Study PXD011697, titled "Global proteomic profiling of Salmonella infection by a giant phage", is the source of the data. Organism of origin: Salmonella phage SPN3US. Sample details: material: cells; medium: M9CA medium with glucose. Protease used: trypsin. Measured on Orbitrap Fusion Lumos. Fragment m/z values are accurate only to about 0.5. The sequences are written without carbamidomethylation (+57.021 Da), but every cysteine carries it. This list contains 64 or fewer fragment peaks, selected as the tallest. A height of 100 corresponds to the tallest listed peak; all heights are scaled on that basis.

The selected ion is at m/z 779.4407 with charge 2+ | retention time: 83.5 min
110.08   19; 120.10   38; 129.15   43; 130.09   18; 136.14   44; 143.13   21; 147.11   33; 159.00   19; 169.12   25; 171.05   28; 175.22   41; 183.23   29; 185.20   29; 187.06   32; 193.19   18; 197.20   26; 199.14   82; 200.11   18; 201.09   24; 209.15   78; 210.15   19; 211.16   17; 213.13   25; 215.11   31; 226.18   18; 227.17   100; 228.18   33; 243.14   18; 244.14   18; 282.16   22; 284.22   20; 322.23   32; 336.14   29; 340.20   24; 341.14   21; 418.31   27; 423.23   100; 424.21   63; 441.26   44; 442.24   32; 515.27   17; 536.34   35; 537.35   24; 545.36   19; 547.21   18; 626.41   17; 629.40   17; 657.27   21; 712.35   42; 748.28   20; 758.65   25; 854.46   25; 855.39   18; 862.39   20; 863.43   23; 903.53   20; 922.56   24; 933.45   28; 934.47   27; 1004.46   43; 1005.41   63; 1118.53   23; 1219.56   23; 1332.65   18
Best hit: (+26)-VTITIAADSIETAVK (85%)
Theoretical neutral mass: 1556.8661 Da
Share of listed intensity explained: 36%
Backbone bonds with an ion: 9 of 14
Neutral mass: 1556.867 Da
Order not shown by the fragments: V1-T2, D8-I10, T12-V14
Interpreted peaks:
110.08   19 = unknown; 120.10   38 = unknown; 129.15   43 = y1-H2O; 130.09   18 = unknown; 136.14   44 = unknown; 143.13   21 = unknown; 147.11   33 = y1; 159.00   19 = unknown; 169.12   25 = unknown; 171.05   28 = unknown; 175.22   41 = unknown; 183.23   29 = unknown; 185.20   29 = unknown; 187.06   32 = unknown; 193.19   18 = unknown; 197.20   26 = unknown; 199.14   82 = a2; 200.11   18 = unknown; 201.09   24 = unknown; 209.15   78 = b2-H2O; 210.15   19 = unknown; 211.16   17 = unknown; 213.13   25 = unknown; 215.11   31 = unknown; 226.18   18 = unknown; 227.17   100 = b2; 228.18   33 = unknown; 243.14   18 = unknown; 244.14   18 = unknown; 282.16   22 = unknown; 284.22   20 = unknown; 322.23   32 = b3-H2O; 336.14   29 = unknown; 340.20   24 = b3; 341.14   21 = unknown; 418.31   27 = y4; 423.23   100 = b4-H2O; 424.21   63 = unknown; 441.26   44 = b4; 442.24   32 = unknown; 515.27   17 = unknown; 536.34   35 = b5-H2O; 537.35   24 = unknown; 545.36   19 = unknown; 547.21   18 = y5; 626.41   17 = unknown; 629.40   17 = unknown; 657.27   21 = unknown; 712.35   42 = unknown; 748.28   20 = unknown; 758.65   25 = unknown; 854.46   25 = unknown; 855.39   18 = unknown; 862.39   20 = y8; 863.43   23 = unknown; 903.53   20 = unknown; 922.56   24 = unknown; 933.45   28 = y9; 934.47   27 = unknown; 1004.46   43 = y10; 1005.41   63 = unknown; 1118.53   23 = unknown; 1219.56   23 = unknown; 1332.65   18 = unknown